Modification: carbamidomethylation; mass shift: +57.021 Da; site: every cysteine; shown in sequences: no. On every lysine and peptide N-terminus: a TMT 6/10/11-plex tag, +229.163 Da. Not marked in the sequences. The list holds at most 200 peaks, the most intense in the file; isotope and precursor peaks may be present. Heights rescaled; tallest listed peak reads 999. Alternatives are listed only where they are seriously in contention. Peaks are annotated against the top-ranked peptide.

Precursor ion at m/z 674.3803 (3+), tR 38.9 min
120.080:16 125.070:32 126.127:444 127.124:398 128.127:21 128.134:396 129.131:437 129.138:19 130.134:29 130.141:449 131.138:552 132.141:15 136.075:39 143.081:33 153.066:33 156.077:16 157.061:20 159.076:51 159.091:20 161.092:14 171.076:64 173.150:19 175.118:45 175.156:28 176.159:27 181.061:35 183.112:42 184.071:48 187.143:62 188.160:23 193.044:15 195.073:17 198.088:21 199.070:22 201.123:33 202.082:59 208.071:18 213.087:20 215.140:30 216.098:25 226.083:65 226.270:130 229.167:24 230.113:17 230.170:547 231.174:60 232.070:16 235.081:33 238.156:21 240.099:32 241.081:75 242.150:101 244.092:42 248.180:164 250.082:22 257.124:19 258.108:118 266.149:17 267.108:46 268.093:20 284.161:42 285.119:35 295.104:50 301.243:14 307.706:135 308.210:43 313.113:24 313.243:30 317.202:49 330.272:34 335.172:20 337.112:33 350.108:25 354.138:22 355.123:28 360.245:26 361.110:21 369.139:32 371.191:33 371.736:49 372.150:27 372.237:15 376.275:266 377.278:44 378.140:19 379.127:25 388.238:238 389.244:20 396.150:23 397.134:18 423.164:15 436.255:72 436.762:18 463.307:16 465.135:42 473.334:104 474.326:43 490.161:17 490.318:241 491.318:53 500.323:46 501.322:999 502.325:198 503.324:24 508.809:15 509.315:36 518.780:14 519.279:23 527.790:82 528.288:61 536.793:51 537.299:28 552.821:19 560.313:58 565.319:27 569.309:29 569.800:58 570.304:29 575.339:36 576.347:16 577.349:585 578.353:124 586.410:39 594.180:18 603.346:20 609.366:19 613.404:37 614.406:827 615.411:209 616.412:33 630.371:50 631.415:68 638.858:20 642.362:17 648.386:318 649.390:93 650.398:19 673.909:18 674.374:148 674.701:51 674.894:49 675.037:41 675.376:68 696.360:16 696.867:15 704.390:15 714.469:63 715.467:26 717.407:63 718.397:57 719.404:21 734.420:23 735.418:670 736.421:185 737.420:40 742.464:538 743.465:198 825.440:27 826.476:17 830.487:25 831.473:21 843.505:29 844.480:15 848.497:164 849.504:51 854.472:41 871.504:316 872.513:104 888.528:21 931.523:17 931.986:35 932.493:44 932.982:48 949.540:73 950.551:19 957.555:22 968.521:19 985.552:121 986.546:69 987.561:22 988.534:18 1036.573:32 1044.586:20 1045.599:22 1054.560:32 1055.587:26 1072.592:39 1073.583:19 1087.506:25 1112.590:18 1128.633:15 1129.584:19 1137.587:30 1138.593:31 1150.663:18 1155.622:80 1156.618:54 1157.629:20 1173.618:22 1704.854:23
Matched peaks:
y1 376.28
y2 490.32
y3 577.35
y4 648.39
y5 735.42
y6 848.50
y7 949.54
y8 1036.57
b1 317.20
b2 388.24
b3 501.32
b4 614.41
b5 742.46
b6 871.50
b7 985.55
b9 1173.62
y4-H2O 630.37
y5-H2O 717.41
y5-NH3 718.40
y6-H2O 830.49
y6-NH3 831.47
b6-NH3 854.47
b7-NH3 968.52
b9-H2O 1155.62
a2 360.25
a4 586.41
a5 714.47
a7 957.56
p^3 674.37
internal SA 159.08
internal LS-H2O 183.11
internal NS-H2O 184.07
internal TL-CO 187.14
internal LS 201.12
internal NS 202.08
internal TL 215.14
internal EN-CO 216.10
internal EN-H2O 226.08
internal QE-CO 230.11
internal QE-H2O 240.10
internal LQ 242.15
internal EN 244.09
internal QE 258.11
internal QEN-H2O 354.14
internal LQE 371.19
internal QEN 372.15
tag ion 230.17
reporter ion 126.13
reporter ion 127.12
reporter ion 128.13
reporter ion 128.13
reporter ion 129.13
reporter ion 129.14
reporter ion 130.13
reporter ion 130.14
reporter ion 131.14
reporter ion iso1 132.14
tag ion iso1 231.17
y1 iso1 377.28
b2 iso1 389.24
y2 iso1 491.32
b3 iso1 502.33
b3 iso2 503.32
y3 iso1 578.35
b4 iso1 615.41
b4 iso2 616.41
y4 iso1 649.39
y4 iso2 650.40
a5 iso1 715.47
y5-NH3 iso1 719.40
y5 iso1 736.42
y5 iso2 737.42
b5 iso1 743.47
y6 iso1 849.50
b6 iso1 872.51
y7 iso1 950.55
b7 iso1 986.55
b9-H2O iso1 1156.62
b9-H2O iso2 1157.63
Peptide: SAILQENSTLSASNK [very strong]
Theoretical neutral mass: 2020.1206 Da
Precursor mass error: -0.8 ppm
Explained intensity: 75%
Bonds covered: 14 of 14
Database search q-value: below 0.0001

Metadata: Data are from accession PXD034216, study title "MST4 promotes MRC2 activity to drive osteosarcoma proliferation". Organism: Homo sapiens. Experimental condition: strain: SaOS-2; material: osteosarcoma cells; tmt mix: MST4 overexpression and empty vector control, three replicates each. Cleaved with trypsin. The fragmentation method was HCD, and the measurements were made on Orbitrap Fusion.